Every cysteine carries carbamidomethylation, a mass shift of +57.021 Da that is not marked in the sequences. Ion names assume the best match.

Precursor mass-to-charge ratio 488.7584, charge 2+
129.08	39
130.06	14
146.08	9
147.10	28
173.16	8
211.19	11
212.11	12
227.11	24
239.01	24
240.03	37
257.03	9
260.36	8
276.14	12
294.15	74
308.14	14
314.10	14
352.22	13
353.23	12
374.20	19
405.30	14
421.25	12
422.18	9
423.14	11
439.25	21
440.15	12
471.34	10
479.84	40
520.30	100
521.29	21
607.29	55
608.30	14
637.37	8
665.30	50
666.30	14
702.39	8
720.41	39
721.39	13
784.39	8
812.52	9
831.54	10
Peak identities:
147.10  y1 +K
294.15  y2 +F
423.14  y3 +E
520.30  y4 +P
607.29  y5 +S
720.41  y6 +L
257.03  b2 +QQ
129.08  y1-H2O
276.14  y2-H2O
405.30  y3-H2O
702.39  y6-H2O
239.01  b2-H2O
240.03  b2-NH3
352.22  b3-H2O
439.25  b4-H2O
665.30  b6-H2O
479.84  precursor-H2O++
521.29  y4 M+1
608.30  y5 M+1
721.39  y6 M+1
Peptide call: QQLSPEFK - confident
Modifications: none
Chemical formula: C44H69N11O14
Calculated monoisotopic mass: 975.5025 Da
Precursor error: -0.3 ppm
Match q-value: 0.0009
Measured neutral mass: 975.502 Da
Order not fixed by the main ion series: none

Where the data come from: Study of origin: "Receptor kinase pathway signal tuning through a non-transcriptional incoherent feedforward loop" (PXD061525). Origin (species): Arabidopsis thaliana. Sample details: treatment: CLE45 peptide; material: roots; dose: 20 nM; time: 3 h treatment; extract: anti-GFP immunoprecipitate, gel lane 15-250 kDa. Digestion protease: trypsin. Recorded on Orbitrap Fusion. MS2 resolution: low (0.5 m/z tolerance).